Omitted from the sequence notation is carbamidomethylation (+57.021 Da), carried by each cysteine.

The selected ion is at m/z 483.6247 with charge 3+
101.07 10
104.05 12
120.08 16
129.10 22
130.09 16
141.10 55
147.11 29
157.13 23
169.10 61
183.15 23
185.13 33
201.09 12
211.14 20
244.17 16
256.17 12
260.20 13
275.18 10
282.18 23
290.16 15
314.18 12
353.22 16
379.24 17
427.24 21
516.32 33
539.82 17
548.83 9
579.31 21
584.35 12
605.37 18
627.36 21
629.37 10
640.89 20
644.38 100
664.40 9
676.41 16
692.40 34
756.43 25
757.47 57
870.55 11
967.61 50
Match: PALAEPLIQNVRK
Estimated probability: 99%
Mods: none
Chemical formula: C65H113N19O18
Calculated monoisotopic mass: 1447.8511 Da
Precursor mass error: +0.8 ppm
Cleavages seen: 10 of 12
Protein: Carbamoyl-phosphate synthase [ammonia], mitochondrial (CPS1, P31327)
Protein's organism: Homo sapiens
Precursor neutral mass: 1447.852 Da
Stretches of unproven order: N10-R12
Fragment annotation: {"644.38": "y5", "169.10": "b2", "757.47": "y6", "141.10": "a2", "967.61": "y8", "692.40": "b7", "516.32": "y4", "185.13": "internal-AL", "147.11": "y1", "282.18": "b3", "157.13": "internal-AL-CO", "183.15": "internal-PL-CO", "129.10": "y1-H2O", "579.31": "b6", "627.36": "y5-NH3", "211.14": "internal-PL", "640.89": "y11^2", "539.82": "y9-H2O^2", "379.24": "y6^2", "676.41": "y12^2", "353.22": "b4", "130.09": "y1-NH3", "256.17": "internal-ALA", "201.09": "internal-AE", "584.35": "y10^2", "870.55": "y7", "101.07": "imm(Q)", "664.40": "a7", "548.83": "y9^2"}

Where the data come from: This one is from Homo sapiens. The sample: method: Q Exactive, LC-MS/MS. The spectra were recorded with HCD fragmentation.